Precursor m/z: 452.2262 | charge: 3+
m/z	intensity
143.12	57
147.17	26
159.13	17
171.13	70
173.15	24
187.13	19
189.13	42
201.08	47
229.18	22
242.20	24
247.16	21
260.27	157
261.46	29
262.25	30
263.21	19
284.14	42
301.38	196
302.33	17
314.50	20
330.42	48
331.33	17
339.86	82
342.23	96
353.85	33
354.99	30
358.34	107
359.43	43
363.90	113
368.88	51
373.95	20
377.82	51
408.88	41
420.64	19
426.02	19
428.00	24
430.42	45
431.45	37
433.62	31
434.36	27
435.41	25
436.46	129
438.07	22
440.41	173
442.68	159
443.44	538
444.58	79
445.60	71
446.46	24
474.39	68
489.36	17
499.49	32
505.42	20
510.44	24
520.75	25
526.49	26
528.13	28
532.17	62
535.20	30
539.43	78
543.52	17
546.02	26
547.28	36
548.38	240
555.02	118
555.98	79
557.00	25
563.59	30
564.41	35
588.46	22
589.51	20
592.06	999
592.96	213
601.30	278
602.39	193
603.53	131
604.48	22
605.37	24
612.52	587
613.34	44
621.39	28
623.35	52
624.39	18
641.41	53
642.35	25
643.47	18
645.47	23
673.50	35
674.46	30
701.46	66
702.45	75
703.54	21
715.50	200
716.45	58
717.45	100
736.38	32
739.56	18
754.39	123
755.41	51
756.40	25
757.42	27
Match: MDVHGTLPEDLK, probability 0.99
Calculated monoisotopic mass: 1353.6599 Da; Precursor mass error: -2.3 ppm; Matched intensity: 24%; Measured neutral mass: 1353.657 Da
Peak annotations:
612.52 → y11++
601.30 → y5
548.38 → b10++
301.38 → y5++
260.27 → y2
754.39 → b7
555.02 → y10++
641.41 → b6
755.41 → b7 isotope
147.17 → y1
642.35 → b6 isotope
247.16 → b2

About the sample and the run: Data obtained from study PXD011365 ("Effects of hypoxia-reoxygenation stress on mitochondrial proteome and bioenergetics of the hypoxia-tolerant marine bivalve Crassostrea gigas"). Biological source: Magallana gigas. Recorded for this sample: material: gill mitochondria; extract: phosphoprotein-enriched mitochondrial proteins. Cleavage enzyme: trypsin. The fragment scans are low resolution (about ±0.5 m/z).